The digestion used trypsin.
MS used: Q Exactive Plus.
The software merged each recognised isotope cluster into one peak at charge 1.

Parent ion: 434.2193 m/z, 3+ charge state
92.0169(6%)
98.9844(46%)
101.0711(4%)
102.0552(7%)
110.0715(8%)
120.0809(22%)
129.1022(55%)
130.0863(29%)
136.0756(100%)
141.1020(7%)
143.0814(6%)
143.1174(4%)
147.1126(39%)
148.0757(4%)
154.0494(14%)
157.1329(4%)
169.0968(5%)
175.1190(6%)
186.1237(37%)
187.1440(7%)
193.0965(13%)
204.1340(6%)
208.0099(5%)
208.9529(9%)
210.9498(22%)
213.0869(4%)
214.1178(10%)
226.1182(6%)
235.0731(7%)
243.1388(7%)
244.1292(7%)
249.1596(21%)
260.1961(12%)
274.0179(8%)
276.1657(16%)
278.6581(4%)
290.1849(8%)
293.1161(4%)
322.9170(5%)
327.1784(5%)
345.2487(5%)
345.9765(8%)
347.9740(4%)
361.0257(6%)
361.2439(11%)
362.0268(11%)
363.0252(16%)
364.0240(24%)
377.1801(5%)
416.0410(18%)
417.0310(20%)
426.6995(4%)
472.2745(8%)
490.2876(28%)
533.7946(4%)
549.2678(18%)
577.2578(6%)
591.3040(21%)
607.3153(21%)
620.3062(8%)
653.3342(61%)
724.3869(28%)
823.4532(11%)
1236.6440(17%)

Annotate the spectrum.
y1 +K = 147.1126 | y2 +L = 260.1961 | y3 +T = 361.2439 | y4 +E = 490.2876 | y5^2+ +Y = 327.1784 | y6 +A = 724.3869 | y7 +V = 823.4532 | y9^2+ +DK = 533.7946 | y10^2+ +M[+15.9949] = 607.3153 | b2 +SM[+15.9949] = 235.0731 | b5 +DKV = 577.2578 | y1-H2O = 129.1022 | y1-NH3 = 130.0863 | y4-H2O = 472.2745 | a5 = 549.2678 | imm E = 102.0552 | imm Y = 136.0756

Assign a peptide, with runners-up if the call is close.
SM[+15.9949]DKVAYETLK
Reliability: 99%

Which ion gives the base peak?
Peak at m/z 136.0756, assigned imm Y: the immonium ion of tyrosine.

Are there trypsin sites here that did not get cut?
1 missed, following K4.

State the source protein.
YceI-like domain-containing protein (SAMN05444388_101123, A0A1M5FVS6), residues 88 to 98.